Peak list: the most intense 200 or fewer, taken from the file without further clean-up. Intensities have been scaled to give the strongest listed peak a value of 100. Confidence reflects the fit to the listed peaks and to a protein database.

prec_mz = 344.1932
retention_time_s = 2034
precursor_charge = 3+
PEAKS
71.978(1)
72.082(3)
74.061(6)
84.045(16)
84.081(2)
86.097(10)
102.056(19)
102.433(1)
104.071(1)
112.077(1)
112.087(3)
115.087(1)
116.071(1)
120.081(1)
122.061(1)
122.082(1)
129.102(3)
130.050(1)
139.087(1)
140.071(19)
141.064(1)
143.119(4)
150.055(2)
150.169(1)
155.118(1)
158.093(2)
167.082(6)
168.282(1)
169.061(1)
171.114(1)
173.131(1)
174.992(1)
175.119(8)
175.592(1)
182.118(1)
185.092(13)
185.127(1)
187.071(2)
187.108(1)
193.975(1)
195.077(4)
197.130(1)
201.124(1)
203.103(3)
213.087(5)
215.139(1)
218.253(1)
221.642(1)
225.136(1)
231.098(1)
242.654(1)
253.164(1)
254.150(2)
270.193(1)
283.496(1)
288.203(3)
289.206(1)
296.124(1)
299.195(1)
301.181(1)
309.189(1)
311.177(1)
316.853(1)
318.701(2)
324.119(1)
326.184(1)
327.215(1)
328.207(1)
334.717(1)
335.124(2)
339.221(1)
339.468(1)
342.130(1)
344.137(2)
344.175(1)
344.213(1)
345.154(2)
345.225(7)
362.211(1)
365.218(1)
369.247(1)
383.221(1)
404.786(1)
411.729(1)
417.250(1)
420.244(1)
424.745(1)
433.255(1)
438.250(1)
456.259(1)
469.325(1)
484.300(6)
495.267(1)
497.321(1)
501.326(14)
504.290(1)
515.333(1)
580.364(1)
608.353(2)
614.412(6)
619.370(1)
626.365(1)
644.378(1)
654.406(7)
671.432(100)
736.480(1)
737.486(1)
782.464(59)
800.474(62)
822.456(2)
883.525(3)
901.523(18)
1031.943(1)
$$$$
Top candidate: ETEGIRGLR (almost certain)
Molecular formula: C42H75N15O15
Theoretical neutral mass: 1029.5567 Da
Precursor error: +1.0 ppm
Precursor neutral mass: 1029.558 Da
Order not fixed by the main ion series: R6-G7
Peak labels:
74.061: imm(T)
84.045: imm(E-18)
86.097: imm(L/I)
102.056: a1
112.087: imm(R-17)
143.119: internal GI-28
158.093: y1-17
169.061: internal EG-18
171.114: internal GI
175.119: y1
187.071: internal EG
203.103: a2
213.087: b2-18
231.098: b2
242.654: y4-17^2
270.193: y2-18
288.203: y2
289.206: y2 iso1
299.195: y5-17^2
301.181: y8^3
327.215: y3-18
342.130: b3-18
456.259: internal EGIR
484.300: y4-17
501.326: y4
614.412: y5
654.406: y6-17
671.432: y6
782.464: y7-18
800.474: y7
901.523: y8

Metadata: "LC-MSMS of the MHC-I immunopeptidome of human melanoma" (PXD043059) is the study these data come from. Derived from Homo sapiens. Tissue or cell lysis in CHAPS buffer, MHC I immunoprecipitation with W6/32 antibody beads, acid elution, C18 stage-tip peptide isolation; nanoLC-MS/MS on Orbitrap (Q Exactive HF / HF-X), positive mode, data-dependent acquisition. Sample details: extract: MHC class I immunoprecipitated peptides. Undigested sample; no protease applied.